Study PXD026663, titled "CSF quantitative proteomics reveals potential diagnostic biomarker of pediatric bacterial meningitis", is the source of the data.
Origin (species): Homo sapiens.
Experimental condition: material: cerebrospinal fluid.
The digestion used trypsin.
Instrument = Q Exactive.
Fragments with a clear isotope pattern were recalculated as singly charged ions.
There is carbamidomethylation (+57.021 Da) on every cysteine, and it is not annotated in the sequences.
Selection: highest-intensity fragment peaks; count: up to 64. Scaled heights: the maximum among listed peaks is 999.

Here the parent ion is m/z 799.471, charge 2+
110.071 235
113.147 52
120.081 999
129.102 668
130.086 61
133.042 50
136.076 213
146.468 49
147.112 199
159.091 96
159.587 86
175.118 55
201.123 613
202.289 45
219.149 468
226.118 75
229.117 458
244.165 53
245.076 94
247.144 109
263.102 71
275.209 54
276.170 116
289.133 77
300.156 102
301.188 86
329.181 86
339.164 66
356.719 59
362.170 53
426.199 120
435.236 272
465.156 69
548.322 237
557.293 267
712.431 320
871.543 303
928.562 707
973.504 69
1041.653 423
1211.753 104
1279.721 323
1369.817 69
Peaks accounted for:
y1 147.112
y2 275.209
y3 435.236
y4 548.322
y7 871.543
y8 928.562
y9 1041.653
y11 1211.753
y13 1369.817
b2 229.117
b3 300.156
b6 557.293
y1-H2O 129.102
y1-NH3 130.086
b5-H2O 426.199
a2 201.123
internal-CK 289.133
internal-IASG 329.181
immonium C(cam) 133.042
Suggested sequence: DIASGLIGPLIICKK
Probability: 0.99
Alternative assignments: none close
Monoisotopic mass: 1596.9273 Da
Explained intensity: 56%
Observed mass: 1596.927 Da